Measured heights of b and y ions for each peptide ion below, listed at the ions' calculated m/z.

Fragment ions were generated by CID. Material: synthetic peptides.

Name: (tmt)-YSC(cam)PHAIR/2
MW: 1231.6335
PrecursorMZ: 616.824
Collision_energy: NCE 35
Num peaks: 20
175.119 7 y(1)
248.653 2 y(4)++
288.203 17 y(2)
359.240 12 y(3)
377.195 5 y(6)++
393.234 22 b(1)
420.711 7 y(7)++
437.708 84 b(5)++
473.226 100 b(6)++
480.266 47 b(2)
496.299 13 y(4)
529.768 68 b(7)++
593.352 49 y(5)
640.296 29 b(3)
737.349 5 b(4)
753.382 13 y(6)
840.414 41 y(7)
874.408 20 b(5)
945.445 22 b(6)
1058.529 30 b(7)

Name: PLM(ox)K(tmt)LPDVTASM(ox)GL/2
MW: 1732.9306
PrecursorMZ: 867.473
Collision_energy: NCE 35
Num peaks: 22
336.159 9 y(3)
423.191 17 y(4)
494.228 9 y(5)
570.338 4 b(8)++
595.276 26 y(6)
656.381 9 b(10)++
694.344 17 y(7)
699.897 52 b(11)++
715.437 17 b(4)
762.404 9 y(12)++
773.415 48 b(12)++
801.925 39 b(13)++
818.946 4 y(13)++
828.521 100 b(5)
906.424 78 y(9)
1019.508 13 y(10)
1040.601 26 b(7)
1139.670 48 b(8)
1240.717 26 b(9)
1311.754 35 b(10)
1376.766 9 y(11)
1398.786 13 b(11)

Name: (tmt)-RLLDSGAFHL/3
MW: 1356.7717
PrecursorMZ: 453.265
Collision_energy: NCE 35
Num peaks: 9
269.161 3 y(2)
364.237 14 b(4)++
436.264 3 b(6)++
471.782 11 b(7)++
544.288 2 y(5)
545.316 100 b(8)++
613.846 11 b(9)++
631.320 4 y(6)
942.557 2 b(7)

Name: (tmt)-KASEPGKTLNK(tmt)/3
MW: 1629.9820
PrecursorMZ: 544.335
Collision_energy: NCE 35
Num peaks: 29
215.155 2 b(2)++
258.671 11 b(3)++
302.205 2 y(3)++
323.192 1 b(4)++
376.276 100 y(1)
400.229 15 b(6)++
429.302 7 b(2)
445.287 1 y(6)++
464.277 56 b(7)++
490.319 53 y(2)
493.813 24 y(7)++
514.801 97 b(8)++
516.334 13 b(3)
558.335 9 y(8)++
571.343 92 b(9)++
601.851 1 y(9)++
603.403 22 y(3)
628.364 69 b(10)++
637.369 19 y(10)++
645.377 4 b(4)
704.450 30 y(4)
742.430 2 b(5)
799.451 4 b(6)
832.545 13 y(5)
927.546 8 b(7)
1028.594 4 b(8)
1115.662 4 y(8)
1141.678 4 b(9)
1255.721 4 b(10)

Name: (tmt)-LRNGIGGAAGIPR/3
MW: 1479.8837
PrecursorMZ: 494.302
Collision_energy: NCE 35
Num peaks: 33
175.119 9 y(1)
250.181 5 b(2)++
257.161 1 y(5)++
272.172 11 y(2)
292.679 3 y(6)++
307.203 7 b(3)++
321.190 3 y(7)++
335.714 36 b(4)++
343.254 5 b(1)
385.256 8 y(3)
392.256 16 b(5)++
406.243 8 y(9)++
420.766 8 b(6)++
434.754 4 y(10)++
442.277 36 y(4)
449.277 29 b(7)++
484.796 82 b(8)++
513.314 55 y(5)
520.314 14 b(9)++
548.825 100 b(10)++
569.826 5 y(12)++
584.352 11 y(6)
605.367 38 b(11)++
613.398 5 b(3)
641.373 13 y(7)
653.893 30 b(12)++
670.420 7 b(4)
698.394 37 y(8)
840.525 3 b(6)
868.500 4 y(10)
897.547 1 b(7)
982.543 1 y(11)
1096.642 7 b(10)

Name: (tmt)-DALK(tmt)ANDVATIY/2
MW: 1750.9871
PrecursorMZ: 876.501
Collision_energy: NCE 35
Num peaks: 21
345.197 8 b(1)
416.234 5 b(2)
529.318 3 b(3)
536.332 4 b(6)++
593.845 100 b(7)++
612.345 3 y(9)++
643.379 33 b(8)++
668.887 1 y(10)++
678.898 66 b(9)++
729.422 72 b(10)++
785.964 64 b(11)++
795.388 7 y(7)
886.576 3 b(4)
957.613 4 b(5)
1071.656 1 b(6)
1186.683 4 b(7)
1223.683 3 y(9)
1285.752 4 b(8)
1336.767 1 y(10)
1356.789 4 b(9)
1407.804 5 y(11)

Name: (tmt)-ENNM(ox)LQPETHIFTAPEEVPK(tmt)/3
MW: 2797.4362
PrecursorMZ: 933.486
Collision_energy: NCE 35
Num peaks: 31
359.213 1 b(1)
376.276 9 y(1)
464.271 1 y(6)++
473.328 98 y(2)
572.397 16 y(3)
587.299 1 b(3)
680.390 3 y(10)++
701.440 14 y(4)
720.343 45 b(10)++
734.334 3 b(4)
748.919 3 y(11)++
776.885 59 b(11)++
799.443 6 y(12)++
830.482 5 y(5)
847.418 7 b(5)
850.419 47 b(12)++
900.943 24 b(13)++
912.491 100 y(14)++
975.477 30 b(6)
976.520 29 y(15)++
984.988 2 b(15)++
998.572 21 y(7)
1049.509 6 b(16)++
1099.620 19 y(8)
1114.031 3 b(17)++
1163.601 22 y(18)++
1201.572 7 b(8)
1212.091 1 b(19)++
1246.688 25 y(9)
1302.620 6 b(9)
1359.772 4 y(10)

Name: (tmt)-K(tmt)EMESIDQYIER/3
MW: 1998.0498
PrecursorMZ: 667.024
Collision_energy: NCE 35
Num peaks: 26
294.218 3 b(1)++
358.739 11 b(2)++
417.246 1 y(3)
424.259 6 b(3)++
488.781 19 b(4)++
532.297 9 b(5)++
580.309 6 y(4)
587.428 2 b(1)
588.839 6 b(6)++
642.300 1 y(10)++
646.352 100 b(7)++
708.367 32 y(5)
710.381 38 b(8)++
716.471 2 b(2)
791.913 25 b(9)++
823.394 8 y(6)
847.511 1 b(3)
848.455 9 b(10)++
912.976 22 b(11)++
936.479 3 y(7)
976.554 1 b(4)
1023.511 8 y(8)
1063.586 1 b(5)
1152.553 2 y(9)
1283.594 3 y(10)
1412.636 1 y(11)

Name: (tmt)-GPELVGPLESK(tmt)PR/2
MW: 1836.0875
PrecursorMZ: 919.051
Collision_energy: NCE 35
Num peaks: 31
272.172 2 y(2)
287.192 6 b(1)
384.244 2 b(2)
513.287 57 b(3)
528.324 1 y(7)++
556.835 3 y(8)++
606.369 2 y(9)++
626.371 65 b(4)
629.430 4 y(3)
662.911 7 y(10)++
716.462 52 y(4)
725.440 48 b(5)
727.432 1 y(11)++
775.959 18 y(12)++
782.461 23 b(6)
783.469 23 b(11)++
831.995 8 b(12)++
845.504 7 y(5)
879.514 3 b(7)
958.588 2 y(6)
992.598 6 b(8)
1055.641 30 y(7)
1112.662 100 y(8)
1121.640 28 b(9)
1208.672 3 b(10)
1211.731 37 y(9)
1324.815 25 y(10)
1453.858 2 y(11)
1550.910 12 y(12)
1565.930 4 b(11)
1662.983 5 b(12)

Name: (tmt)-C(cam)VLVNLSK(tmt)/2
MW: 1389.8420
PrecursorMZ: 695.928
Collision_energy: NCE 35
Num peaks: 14
376.276 25 y(1)
390.201 53 b(1)
463.308 49 y(2)
489.269 53 b(2)
576.392 28 y(3)
602.353 100 b(3)
690.435 50 y(4)
701.422 24 b(4)
789.503 63 y(5)
815.465 37 b(5)
902.587 73 y(6)
928.549 33 b(6)
1001.656 44 y(7)
1015.581 18 b(7)

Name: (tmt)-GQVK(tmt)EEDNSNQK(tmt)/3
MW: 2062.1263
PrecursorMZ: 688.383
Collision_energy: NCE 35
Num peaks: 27
287.192 1 b(1)
376.276 7 y(1)
415.250 8 b(2)
436.292 4 b(4)++
500.813 12 b(5)++
504.334 5 y(2)
514.319 3 b(3)
532.265 1 y(7)++
565.335 16 b(6)++
618.377 5 y(3)
622.848 100 b(7)++
679.869 31 b(8)++
705.409 6 y(4)
723.385 4 b(9)++
775.415 10 y(9)++
780.407 9 b(10)++
819.452 44 y(5)
824.949 4 y(10)++
844.436 7 b(11)++
871.577 2 b(4)
888.978 2 y(11)++
934.479 10 y(6)
1000.619 2 b(5)
1063.522 4 y(7)
1129.662 2 b(6)
1192.564 2 y(8)
1244.689 2 b(7)

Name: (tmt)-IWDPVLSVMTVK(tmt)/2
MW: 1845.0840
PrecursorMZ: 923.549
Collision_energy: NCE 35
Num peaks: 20
343.254 13 b(1)
376.276 15 y(1)
475.344 4 y(2)
529.334 8 b(2)
576.392 11 y(3)
644.361 100 b(3)
707.432 10 y(4)
741.413 1 b(4)
806.501 4 y(5)
840.482 6 b(5)
893.533 9 y(6)
953.566 5 b(6)
1006.617 5 y(7)
1040.598 3 b(7)
1139.666 2 b(8)
1202.738 47 y(9)
1270.707 2 b(9)
1317.765 4 y(10)
1470.823 1 b(11)
1503.844 3 y(11)

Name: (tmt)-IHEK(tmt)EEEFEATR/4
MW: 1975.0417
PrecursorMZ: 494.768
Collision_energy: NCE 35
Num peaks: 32
175.119 2 y(1)
240.660 5 b(2)++
276.167 3 y(2)
305.182 8 b(3)++
312.161 4 y(5)++
322.876 12 b(4)+++
343.254 3 b(1)
347.204 20 y(3)
365.890 24 b(5)+++
376.682 1 y(6)++
408.904 54 b(6)+++
451.919 100 b(7)+++
476.246 22 y(4)
480.313 11 b(2)
483.810 11 b(4)++
500.941 7 b(8)+++
505.725 1 y(8)++
543.956 23 b(9)+++
545.272 5 y(11)+++
548.332 8 b(5)++
567.635 6 b(10)+++
601.317 2 b(11)+++
612.853 10 b(6)++
623.315 21 y(5)
677.374 28 b(7)++
684.354 6 y(9)++
748.875 3 y(10)++
750.909 4 b(8)++
752.357 9 y(6)
815.430 1 b(9)++
881.400 3 y(7)
1010.443 1 y(8)

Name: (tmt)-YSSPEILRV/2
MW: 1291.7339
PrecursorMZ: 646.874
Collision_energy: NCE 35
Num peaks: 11
393.234 18 b(1)
480.266 12 b(2)
500.355 65 y(4)
567.298 24 b(3)
588.335 76 b(8)++
726.451 18 y(6)
793.393 100 b(5)
813.483 12 y(7)
900.515 41 y(8)
906.477 47 b(6)
1019.561 24 b(7)